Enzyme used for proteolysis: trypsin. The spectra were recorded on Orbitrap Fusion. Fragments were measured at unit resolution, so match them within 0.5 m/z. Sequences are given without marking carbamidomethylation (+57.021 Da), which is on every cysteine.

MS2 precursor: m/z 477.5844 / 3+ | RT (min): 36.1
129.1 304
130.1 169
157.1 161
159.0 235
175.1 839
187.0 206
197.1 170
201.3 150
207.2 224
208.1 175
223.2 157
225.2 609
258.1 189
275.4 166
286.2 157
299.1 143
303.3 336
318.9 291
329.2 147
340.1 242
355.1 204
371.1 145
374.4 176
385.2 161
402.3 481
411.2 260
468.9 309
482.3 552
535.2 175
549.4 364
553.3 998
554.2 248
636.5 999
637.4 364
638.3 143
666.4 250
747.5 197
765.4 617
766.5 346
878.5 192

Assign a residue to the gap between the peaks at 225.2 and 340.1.
A residue mass of 115.0, that of aspartate (D), matches the observed gap of 114.9.

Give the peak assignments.
y1 = 175.1 | y2 = 303.3 | y3 = 402.3 | y4 = 549.4 | y4^2+ = 275.4 | y5 = 636.5 | y5^2+ = 318.9 | y6 = 765.4 | y7 = 878.5 | b2 = 225.2 | b3 = 340.1 | b4 = 411.2 | b5 = 482.3 | b6 = 553.3 | b7 = 666.4 | y1-H2O = 157.1 | y2-NH3 = 286.2 | y3-NH3 = 385.2 | y6-H2O = 747.5 | y6-H2O^2+ = 374.4 | b2-H2O = 207.2 | b6-H2O = 535.2 | a2 = 197.1 | b6 iso1 = 554.2 | y5 iso1 = 637.4 | y6 iso1 = 766.5

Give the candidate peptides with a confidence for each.
SHDAAALESFVKR
Conf.: near certain

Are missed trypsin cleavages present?
Missed cleavage count: 1; located after K12.

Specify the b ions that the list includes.
b2, b3, b4, b5, b6 and b7.

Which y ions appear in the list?
y1, y2, y3, y4, y5, y6 and y7.